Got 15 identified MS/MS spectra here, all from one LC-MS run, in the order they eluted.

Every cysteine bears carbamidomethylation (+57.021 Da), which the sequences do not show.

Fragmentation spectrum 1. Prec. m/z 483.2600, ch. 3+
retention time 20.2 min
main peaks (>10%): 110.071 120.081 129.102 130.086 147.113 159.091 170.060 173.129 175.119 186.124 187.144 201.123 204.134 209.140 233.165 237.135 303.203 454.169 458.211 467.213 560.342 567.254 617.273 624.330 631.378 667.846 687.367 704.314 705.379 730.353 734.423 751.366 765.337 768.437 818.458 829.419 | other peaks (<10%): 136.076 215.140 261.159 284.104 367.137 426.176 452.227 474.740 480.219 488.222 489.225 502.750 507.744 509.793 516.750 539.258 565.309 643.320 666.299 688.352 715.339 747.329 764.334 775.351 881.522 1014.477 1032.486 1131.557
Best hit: LSGGDHIHAGTVVGK (confidence 0.99)
Calculated monoisotopic mass: 1446.7579 Da; Explained intensity: 37%; Backbone bonds with an ion: 10 of 14; Observed mass: 1446.758 Da; Stretches of unproven order: G3-D5, G10-V12
Fragment ions:
mz,ion
173.13,a2+
667.85,y14++
204.13,y2+
110.07,imm. H
129.10,y1-H2O+
768.44,y8+
303.20,y3+
624.33,y13++
147.11,y1+
201.12,b2+
631.38,y7+
130.09,y1-NH3+
186.12,y2-H2O+
567.25,b6+
560.34,y6+
367.14,int. GGDH
509.79,y10++
881.52,y9+
539.26,a6+

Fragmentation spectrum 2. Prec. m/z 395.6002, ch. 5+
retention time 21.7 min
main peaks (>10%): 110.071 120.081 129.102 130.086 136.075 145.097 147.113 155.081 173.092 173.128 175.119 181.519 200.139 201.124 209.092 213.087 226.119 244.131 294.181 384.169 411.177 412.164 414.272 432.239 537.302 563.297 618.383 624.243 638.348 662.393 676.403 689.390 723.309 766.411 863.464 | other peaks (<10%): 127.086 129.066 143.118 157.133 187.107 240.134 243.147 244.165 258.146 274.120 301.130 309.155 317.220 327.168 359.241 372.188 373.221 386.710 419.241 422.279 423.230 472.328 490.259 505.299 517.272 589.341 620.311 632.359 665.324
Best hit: QYHPDVNKEPGATDKFK (confidence 0.90)
Calculated monoisotopic mass: 1972.9643 Da; Explained intensity: 53%; Backbone bonds with an ion: 7 of 16; Observed mass: 1972.965 Da; Stretches of unproven order: Q1-E9, G11-A12
Fragment ions:
mz,ion
129.10,y1-H2O+
110.07,imm. H
226.12,int. PGA
412.16,b3-NH3+
130.09,y1-NH3+
136.08,imm. Y
624.24,b5-NH3+
147.11,y1+
766.41,y7+
120.08,imm. F
294.18,y2+
432.24,y8++
638.35,y5+
863.46,y8+
537.30,y4+
411.18,b3-H2O+
723.31,b6-NH3+
274.12,b2-H2O+
422.28,y3+
372.19,int. NKE
327.17,int. PGAT
423.23,y8-H2O++

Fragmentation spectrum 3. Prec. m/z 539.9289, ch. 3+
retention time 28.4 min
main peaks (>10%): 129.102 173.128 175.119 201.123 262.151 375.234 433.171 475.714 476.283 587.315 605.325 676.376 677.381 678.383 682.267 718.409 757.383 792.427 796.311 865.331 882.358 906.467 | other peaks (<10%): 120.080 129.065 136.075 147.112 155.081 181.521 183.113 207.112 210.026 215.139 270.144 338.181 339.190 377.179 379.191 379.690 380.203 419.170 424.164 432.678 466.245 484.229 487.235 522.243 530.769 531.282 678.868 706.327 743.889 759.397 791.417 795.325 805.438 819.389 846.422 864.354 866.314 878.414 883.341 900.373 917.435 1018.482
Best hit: QPKDDDNSLETSLR (confidence 0.90)
Calculated monoisotopic mass: 1616.7642 Da; Explained intensity: 38%; Backbone bonds with an ion: 6 of 13; Observed mass: 1616.765 Da; Stretches of unproven order: Q1-N7, S12-L13
Fragment ions:
mz,ion
605.33,y5+
476.28,y4+
718.41,y6+
175.12,y1+
587.32,y5-H2O+
375.23,y3+
882.36,b8-H2O+
682.27,b6-NH3+
796.31,b7-NH3+
883.34,b8-NH3+
805.44,y7+
900.37,b8+
795.33,b7-H2O+

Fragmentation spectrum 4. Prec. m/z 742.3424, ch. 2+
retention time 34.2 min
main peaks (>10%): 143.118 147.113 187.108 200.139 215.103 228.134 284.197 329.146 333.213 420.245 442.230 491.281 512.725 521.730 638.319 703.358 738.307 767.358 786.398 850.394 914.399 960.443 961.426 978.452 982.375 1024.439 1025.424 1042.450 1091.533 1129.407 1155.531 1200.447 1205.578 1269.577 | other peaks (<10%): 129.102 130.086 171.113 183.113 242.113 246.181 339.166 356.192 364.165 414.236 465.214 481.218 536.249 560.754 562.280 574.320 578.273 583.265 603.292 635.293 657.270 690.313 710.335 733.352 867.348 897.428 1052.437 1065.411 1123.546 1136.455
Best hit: DVNLQM[+15.9949]EM[+15.9949]ASSVK (confidence 0.99)
Calculated monoisotopic mass: 1482.6694 Da; Explained intensity: 75%; Backbone bonds with an ion: 11 of 12; Observed mass: 1482.670 Da; Stretches of unproven order: D1-V2
Fragment ions:
mz,ion
329.15,b3+
187.11,a2+
914.40,y8+
1042.45,y9+
978.45,y9-CH4SO+
850.39,y8-CH4SO+
215.10,b2+
767.36,y7+
200.14,int. NL-CO
1155.53,y10+
1091.53,y10-CH4SO+
1025.42,y9-NH3+
420.25,y4+
333.21,y3+
147.11,y1+
442.23,b4+
638.32,y6+
491.28,y5+
512.73,y9-H2O++
1024.44,y9-H2O+
703.36,y7-CH4SO+
521.73,y9++
1205.58,y11-CH4SO+
1269.58,y11+
228.13,int. NL
578.27,y10++
130.09,y1-NH3+
246.18,y2+
414.24,a4+
356.19,int. NLQ
129.10,y1-H2O+
635.29,y11++
574.32,y6-CH4SO+
603.29,y11-CH4SO++

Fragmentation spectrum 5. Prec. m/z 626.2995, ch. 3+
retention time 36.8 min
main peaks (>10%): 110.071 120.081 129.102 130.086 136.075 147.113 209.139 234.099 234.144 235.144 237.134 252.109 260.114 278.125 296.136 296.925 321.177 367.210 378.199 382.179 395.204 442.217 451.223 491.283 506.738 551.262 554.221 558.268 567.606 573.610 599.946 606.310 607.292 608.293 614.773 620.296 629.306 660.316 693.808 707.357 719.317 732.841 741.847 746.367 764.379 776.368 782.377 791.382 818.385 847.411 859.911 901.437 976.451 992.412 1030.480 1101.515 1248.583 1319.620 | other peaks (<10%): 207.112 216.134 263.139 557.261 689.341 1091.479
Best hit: GTHVYAFAEHGTDLGSSK (confidence 0.99)
Calculated monoisotopic mass: 1875.8751 Da; Explained intensity: 83%; Backbone bonds with an ion: 17 of 17; Observed mass: 1875.877 Da; Stretches of unproven order: none
Fragment ions:
mz,ion
741.85,y14++
764.38,y8+
296.14,b3+
110.07,imm. H
573.61,y16+++
791.38,y15++
901.44,y9+
451.22,y9++
491.28,y5+
660.32,y13++
395.20,b4+
976.45,b9+
129.10,y1-H2O+
620.30,precursor-H2O+++
209.14,int. HV-CO
147.11,y1+
1101.52,y11+
1030.48,y10+
732.84,y14-H2O++
234.14,y2+
278.13,b3-H2O+
237.13,int. HV
707.36,y7+
776.37,b7+
693.81,b13++
847.41,b8+
136.08,imm. Y
629.31,b6+
130.09,y1-NH3+
378.20,y4+
367.21,a4+
120.08,imm. F
558.27,b5+
551.26,y11++
321.18,y3+
1248.58,y12+
382.18,int. YAF
746.37,y8-H2O+
859.91,y16++
442.22,y9-H2O++
607.29,y17+++
235.14,int. VY-CO
606.31,y6+
782.38,y15-H2O++
1319.62,y13+
506.74,y10-H2O++
557.26,b10++
216.13,y2-H2O+
263.14,int. VY
689.34,y7-H2O+

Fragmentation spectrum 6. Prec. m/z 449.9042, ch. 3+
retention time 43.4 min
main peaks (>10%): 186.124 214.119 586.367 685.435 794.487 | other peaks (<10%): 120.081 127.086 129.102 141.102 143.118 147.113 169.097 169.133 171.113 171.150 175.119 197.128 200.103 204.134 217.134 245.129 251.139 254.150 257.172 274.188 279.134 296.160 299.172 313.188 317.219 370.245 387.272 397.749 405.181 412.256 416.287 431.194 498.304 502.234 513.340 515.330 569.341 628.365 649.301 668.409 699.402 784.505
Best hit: KM[+15.9949]EPFADPVIGK (confidence 0.90)
Calculated monoisotopic mass: 1346.6904 Da; Explained intensity: 29%; Backbone bonds with an ion: 9 of 11; Observed mass: 1346.691 Da; Stretches of unproven order: K1-E3
Fragment ions:
mz,ion
186.12,y2-H2O+
513.34,y5+
120.08,imm. F
317.22,y3+
649.30,b5+
502.23,b4+
204.13,y2+
405.18,b3+
257.17,y5++
416.29,y4+
129.10,y1-H2O+
628.37,y6+
699.40,y7+
147.11,y1+
Probable co-eluting peptide: NVVAQLVR (2+), giving y1+ 175.12, b2+ 214.12, y2+ 274.19, b3+ 313.19, y3+ 387.27, y4+ 515.33, y5+ 586.37, y6+ 685.44, y7+ 784.51

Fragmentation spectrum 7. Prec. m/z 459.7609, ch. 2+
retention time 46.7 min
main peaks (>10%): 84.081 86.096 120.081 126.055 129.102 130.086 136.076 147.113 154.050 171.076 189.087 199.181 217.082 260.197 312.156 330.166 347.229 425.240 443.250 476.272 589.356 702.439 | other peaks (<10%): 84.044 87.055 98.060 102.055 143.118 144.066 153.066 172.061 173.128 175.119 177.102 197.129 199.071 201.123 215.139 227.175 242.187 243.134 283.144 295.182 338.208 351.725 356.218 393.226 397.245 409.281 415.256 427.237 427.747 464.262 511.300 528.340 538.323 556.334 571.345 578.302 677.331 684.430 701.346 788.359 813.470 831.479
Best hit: SEILESLK (confidence 0.99)
Calculated monoisotopic mass: 917.5070 Da; Explained intensity: 80%; Backbone bonds with an ion: 7 of 7; Observed mass: 917.507 Da; Stretches of unproven order: none
Fragment ions:
mz,ion
189.09,a2+
702.44,y6+
589.36,y5+
217.08,b2+
86.10,imm. L/I
476.27,y4+
347.23,y3+
330.17,b3+
147.11,y1+
129.10,y1-H2O+
312.16,b3-H2O+
425.24,b4-H2O+
260.20,y2+
199.18,int. IL-CO
130.09,y1-NH3+
84.08,imm. K-NH3
443.25,b4+
243.13,int. EI
227.18,int. IL
215.14,int. EI-CO
173.13,int. SL-CO
813.47,y7-H2O+
199.07,b2-H2O+
84.04,imm. E-H2O
356.22,int. EIL
102.06,imm. E
831.48,y7+
415.26,a4+
684.43,y6-H2O+
571.35,y5-H2O+
201.12,int. SL
295.18,y5++
338.21,int. EIL-H2O
242.19,y2-H2O+
351.73,y6++

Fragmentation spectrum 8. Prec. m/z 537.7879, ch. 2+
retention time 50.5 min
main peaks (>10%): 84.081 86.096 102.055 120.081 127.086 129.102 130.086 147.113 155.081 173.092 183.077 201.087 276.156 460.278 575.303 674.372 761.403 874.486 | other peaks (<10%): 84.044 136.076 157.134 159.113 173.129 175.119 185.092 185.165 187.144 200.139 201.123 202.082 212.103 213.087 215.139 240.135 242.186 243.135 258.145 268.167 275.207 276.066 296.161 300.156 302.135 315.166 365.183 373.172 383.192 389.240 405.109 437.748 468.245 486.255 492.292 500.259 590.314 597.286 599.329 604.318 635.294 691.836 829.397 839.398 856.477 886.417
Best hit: AELTAAEIEK (confidence 0.95)
Calculated monoisotopic mass: 1073.5605 Da; Explained intensity: 63%; Backbone bonds with an ion: 6 of 9; Observed mass: 1073.561 Da; Stretches of unproven order: A1-E2, T4-A5, A6-E7
Fragment ions:
mz,ion
761.40,y7+
874.49,y8+
129.10,y1-H2O+
183.08,b2-H2O+
86.10,imm. L/I
173.09,a2+
84.08,imm. K-NH3
201.09,b2+
147.11,y1+
102.06,imm. E
276.16,y2+
130.09,y1-NH3+
258.15,y2-H2O+
373.17,int. TAAE
389.24,y3+
296.16,b3-H2O+
468.25,b5-H2O+
84.04,imm. E-H2O
486.26,b5+
215.14,int. LT
856.48,y8-H2O+
187.14,int. LT-CO
437.75,y8++
243.14,int. EL

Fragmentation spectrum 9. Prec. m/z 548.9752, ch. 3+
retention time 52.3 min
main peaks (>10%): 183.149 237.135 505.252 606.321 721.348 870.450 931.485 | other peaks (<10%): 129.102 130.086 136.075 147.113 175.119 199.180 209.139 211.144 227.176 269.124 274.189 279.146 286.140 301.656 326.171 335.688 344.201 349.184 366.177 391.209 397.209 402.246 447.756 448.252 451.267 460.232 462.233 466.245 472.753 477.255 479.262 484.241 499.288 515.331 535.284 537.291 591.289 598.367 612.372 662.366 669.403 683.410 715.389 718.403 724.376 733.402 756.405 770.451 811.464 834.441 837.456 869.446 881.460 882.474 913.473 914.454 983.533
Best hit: KQELLAQTAM[+15.9949]LQVR (confidence 0.90)
Calculated monoisotopic mass: 1643.9029 Da; Explained intensity: 13%; Backbone bonds with an ion: 10 of 13; Observed mass: 1643.904 Da; Stretches of unproven order: K1-L4
Fragment ions:
mz,ion
662.37,y5+
612.37,b5+
515.33,y4+
598.37,y5-CH4SO+
733.40,y6+
683.41,b6+
669.40,y6-CH4SO+
175.12,y1+
770.45,y7-CH4SO+
402.25,y3+
499.29,b4+
811.46,b7+
448.25,b8-NH3++
472.75,y8-H2O++
447.76,b8-H2O++
274.19,y2+
Probable co-eluting peptide: HVPGNPIPLDASVSSR (3+), giving b2+ 237.14, y3+ 349.18, b4+ 391.21, b5+ 505.25, y5+ 535.28, y6+ 606.32, b7+ 715.39, y7+ 721.35, y9+ 931.49

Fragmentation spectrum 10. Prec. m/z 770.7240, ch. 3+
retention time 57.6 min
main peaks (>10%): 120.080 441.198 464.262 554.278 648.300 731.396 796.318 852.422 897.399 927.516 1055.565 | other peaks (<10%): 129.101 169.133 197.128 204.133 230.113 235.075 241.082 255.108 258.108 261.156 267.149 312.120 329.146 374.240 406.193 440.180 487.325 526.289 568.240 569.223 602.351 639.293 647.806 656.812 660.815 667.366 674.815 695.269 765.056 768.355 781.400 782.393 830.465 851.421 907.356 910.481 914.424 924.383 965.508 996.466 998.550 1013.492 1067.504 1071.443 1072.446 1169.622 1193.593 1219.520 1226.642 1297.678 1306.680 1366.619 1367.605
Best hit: QEAQEKAEVAGNGAPVEDILNK (confidence 0.99)
Calculated monoisotopic mass: 2309.1499 Da; Explained intensity: 71%; Backbone bonds with an ion: 15 of 21; Observed mass: 2309.150 Da; Stretches of unproven order: Q1-E2, Q4-E8, N21-K22
Fragment ions:
mz,ion
927.52,y8+
464.26,y8++
648.30,b13-NH3++
441.20,int. PVED
731.40,y6+
1055.57,y10+
897.40,b8-NH3+
261.16,y2+
667.37,int. PVEDIL
830.47,y7+
1226.64,y12+
996.47,b9-NH3+
374.24,y3+
258.11,b2+
329.15,b3+
169.13,int. PV-CO
487.33,y4+
998.55,y9+
602.35,y5+
129.10,y1-H2O+
765.06,precursor-NH3+++
1366.62,b14-NH3+
910.48,y8-NH3+
656.81,b13++
914.42,b8+
568.24,b5-H2O+
1297.68,y13+
230.11,a2+
647.81,b13-H2O++
1013.49,b9+
1169.62,y11+
1067.50,b10-NH3+
768.36,b7-NH3+
569.22,b5-NH3+
197.13,int. PV
241.08,b2-NH3+
312.12,b3-NH3+
440.18,b4-NH3+
Probable co-eluting peptide: IEKDENSQFFFQTCESDGK (3+), giving y2+ 204.13, y4+ 406.19, y6+ 695.27, y7+ 796.32, y9+ 1071.44

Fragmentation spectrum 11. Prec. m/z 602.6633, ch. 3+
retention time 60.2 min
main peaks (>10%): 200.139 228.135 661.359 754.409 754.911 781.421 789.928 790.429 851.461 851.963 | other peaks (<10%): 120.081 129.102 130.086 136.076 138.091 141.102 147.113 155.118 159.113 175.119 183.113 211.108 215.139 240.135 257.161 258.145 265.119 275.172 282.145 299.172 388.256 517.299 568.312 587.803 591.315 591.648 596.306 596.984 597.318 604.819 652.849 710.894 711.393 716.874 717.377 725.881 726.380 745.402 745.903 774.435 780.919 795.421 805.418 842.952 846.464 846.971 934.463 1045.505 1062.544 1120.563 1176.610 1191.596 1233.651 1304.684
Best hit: NLASVIYRDEKEIQK (confidence 0.99)
Calculated monoisotopic mass: 1804.9683 Da; Explained intensity: 79%; Backbone bonds with an ion: 11 of 14; Observed mass: 1804.968 Da; Stretches of unproven order: Y7-D9, E10-K11
Fragment ions:
mz,ion
790.43,y13++ 13C
789.93,y13++
200.14,a2+
754.91,y12++ 13C
754.41,y12++
228.14,b2+
661.36,y10++
781.42,y13-NH3++
258.15,y2-NH3+
711.39,y11++ 13C
710.89,y11++
1191.60,y9-NH3+
846.97,y14++ 13C
299.17,b3+
275.17,y2+
129.10,y1-H2O+
1304.68,y10-NH3+
257.16,y2-H2O+
780.92,y13-H2O++
745.90,y12-NH3++
388.26,y3+
604.82,y9++
147.11,y1+
597.32,precursor-NH3+++ 13C
652.85,y10-NH3++
846.46,y14++
211.11,b2-NH3+
136.08,imm. Y
745.40,y12-H2O++
130.09,y1-NH3+
282.15,b3-NH3+
596.31,y9-NH3++
517.30,y4+
774.44,y6+
138.09,y2++
596.98,precursor-NH3+++

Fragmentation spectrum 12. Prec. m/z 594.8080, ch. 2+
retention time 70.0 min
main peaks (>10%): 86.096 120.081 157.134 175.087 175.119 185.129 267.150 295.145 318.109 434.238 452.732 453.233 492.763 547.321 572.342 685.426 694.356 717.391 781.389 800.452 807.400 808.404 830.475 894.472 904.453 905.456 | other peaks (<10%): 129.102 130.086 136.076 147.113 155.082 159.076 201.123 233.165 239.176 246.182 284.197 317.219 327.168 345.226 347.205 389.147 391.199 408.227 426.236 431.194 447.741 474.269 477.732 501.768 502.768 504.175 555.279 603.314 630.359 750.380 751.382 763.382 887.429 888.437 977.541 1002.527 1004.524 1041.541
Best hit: FFISM[+15.9949]LSATR (confidence 0.99)
Calculated monoisotopic mass: 1187.6009 Da; Explained intensity: 41%; Backbone bonds with an ion: 8 of 9; Observed mass: 1187.601 Da; Stretches of unproven order: A8-T9
Fragment ions:
mz,ion
267.15,a2+
781.39,y7+
717.39,y7-CH4SO+
120.08,imm. F
830.48,y8-CH4SO+
894.47,y8+
295.15,b2+
547.32,y5+
434.24,y4+
86.10,imm. L/I
694.36,y6+
175.12,y1+
630.36,y6-CH4SO+
347.21,y3+
1041.54,y9+
977.54,y9-CH4SO+
447.74,y8++
391.20,y7++
763.38,y7-H2O+
408.23,b3+
Probable co-eluting peptide: ALVPGFEEGIR (2+), giving b2+ 185.13, b3+ 284.20, y3+ 345.23, y4+ 474.27, y5+ 603.31, y6+ 750.38, y7+ 807.40, y8+ 904.45

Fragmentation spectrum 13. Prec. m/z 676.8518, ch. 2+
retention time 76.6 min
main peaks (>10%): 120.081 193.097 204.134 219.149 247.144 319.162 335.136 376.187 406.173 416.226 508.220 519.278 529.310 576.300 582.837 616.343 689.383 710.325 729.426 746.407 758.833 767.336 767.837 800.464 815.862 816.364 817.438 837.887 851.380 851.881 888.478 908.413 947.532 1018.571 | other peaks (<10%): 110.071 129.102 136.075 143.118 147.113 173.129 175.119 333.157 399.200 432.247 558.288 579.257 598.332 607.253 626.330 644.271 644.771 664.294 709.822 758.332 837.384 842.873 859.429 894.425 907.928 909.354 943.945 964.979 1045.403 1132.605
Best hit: GYNAFALSIPSGR (confidence 0.99)
Calculated monoisotopic mass: 1351.6884 Da; Explained intensity: 33%; Backbone bonds with an ion: 9 of 12; Observed mass: 1351.689 Da; Stretches of unproven order: G1-Y2, P10-G12
Fragment ions:
mz,ion
800.46,y8+
947.53,y9+
616.34,y6+
729.43,y7+
416.23,y4+
1018.57,y10+
193.10,a2+
120.08,imm. F
335.14,b3+
529.31,y5+
406.17,b4+
136.08,imm. Y
399.20,y4-NH3+
607.25,b6-NH3+
1132.61,y11+
175.12,y1+
598.33,y6-H2O+
333.16,int. NAF
Probable co-eluting peptide: FVELHGDREGYDDPAIAAGLGSIDGK (4+), giving y1+ 147.11, y2+ 204.13, b2+ 247.14, y3+ 319.16, b3+ 376.19, y4+ 432.25, y5+ 519.28, y6+ 576.30, b5+ 626.33, y7+ 689.38, y8+ 746.41, y9+ 817.44, y10+ 888.48

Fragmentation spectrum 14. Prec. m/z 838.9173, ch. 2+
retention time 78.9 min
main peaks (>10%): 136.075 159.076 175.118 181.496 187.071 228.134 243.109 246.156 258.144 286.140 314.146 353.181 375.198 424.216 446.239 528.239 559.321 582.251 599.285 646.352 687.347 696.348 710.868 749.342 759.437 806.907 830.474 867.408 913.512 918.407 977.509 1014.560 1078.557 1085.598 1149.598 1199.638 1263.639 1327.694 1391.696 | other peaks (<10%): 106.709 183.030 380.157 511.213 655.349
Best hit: DAVQNATM[+15.9949]ALSLAEAR (confidence 0.99)
Calculated monoisotopic mass: 1675.8199 Da; Explained intensity: 90%; Backbone bonds with an ion: 14 of 15; Observed mass: 1675.820 Da; Stretches of unproven order: D1-A2
Fragment ions:
mz,ion
646.35,y6+
1078.56,y10+
1263.64,y12+
1014.56,y10-CH4SO+
830.47,y8+
1199.64,y12-CH4SO+
977.51,y9+
759.44,y7+
1149.60,y11+
1085.60,y11-CH4SO+
187.07,b2+
687.35,y13-H2O++
913.51,y9-CH4SO+
286.14,b3+
159.08,a2+
246.16,y2+
446.24,y4+
559.32,y5+
1327.69,y13-CH4SO+
175.12,y1+
228.13,int. VQ
1391.70,y13+
375.20,y3+
243.11,int. QN
582.25,b6-NH3+
528.24,b5+
314.15,int. QNA
696.35,y13++
599.29,b6+
918.41,b9+
258.14,a3+
511.21,b5-NH3+

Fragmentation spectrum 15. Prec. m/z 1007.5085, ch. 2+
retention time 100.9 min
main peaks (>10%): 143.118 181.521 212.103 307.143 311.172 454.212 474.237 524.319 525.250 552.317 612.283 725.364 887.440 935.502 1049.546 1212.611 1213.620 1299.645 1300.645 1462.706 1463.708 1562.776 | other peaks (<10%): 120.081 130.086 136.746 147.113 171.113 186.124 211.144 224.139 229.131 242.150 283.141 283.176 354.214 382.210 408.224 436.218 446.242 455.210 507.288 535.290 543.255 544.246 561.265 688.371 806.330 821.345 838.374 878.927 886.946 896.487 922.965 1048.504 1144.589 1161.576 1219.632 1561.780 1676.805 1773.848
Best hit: GLAPNVYSYNPLISAFCK (confidence 0.99)
Calculated monoisotopic mass: 2013.0030 Da; Explained intensity: 65%; Backbone bonds with an ion: 14 of 17; Observed mass: 2013.002 Da; Stretches of unproven order: G1-L2, P4-N5, P11-L12
Fragment ions:
mz,ion
1300.65,y11+ 13C
612.28,y5+
212.10,int. PN
935.50,y8+
311.17,int. PNV
1299.65,y11+
1462.71,y12+
1049.55,y9+
454.21,y3+
725.36,y6+
1212.61,y10+
143.12,a2+
307.14,y2+
474.24,int. PNVY
525.25,y4+
524.32,a6+
552.32,b6+
561.27,int. PNVYS
436.22,b5-NH3+
171.11,b2+
382.21,int. APNV
242.15,b3+
1561.78,y13+
535.29,b6-NH3+
886.95,y15++
283.14,int. APN
147.11,y1+
211.14,int. PL
224.14,b3-H2O+
120.08,imm. F
130.09,y1-NH3+

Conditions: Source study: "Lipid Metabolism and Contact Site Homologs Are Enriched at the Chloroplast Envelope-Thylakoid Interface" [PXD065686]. Organism: Lathyrus oleraceus. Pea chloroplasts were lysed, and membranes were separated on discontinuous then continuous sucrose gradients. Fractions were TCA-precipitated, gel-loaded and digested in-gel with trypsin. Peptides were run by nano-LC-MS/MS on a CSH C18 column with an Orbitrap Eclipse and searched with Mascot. Recorded for this sample: material: chloroplast membrane fraction; extract: sucrose gradient membrane fraction, in-gel tryptic digest. Digestion enzyme: trypsin. Measurements were performed with Orbitrap Eclipse as the instrument.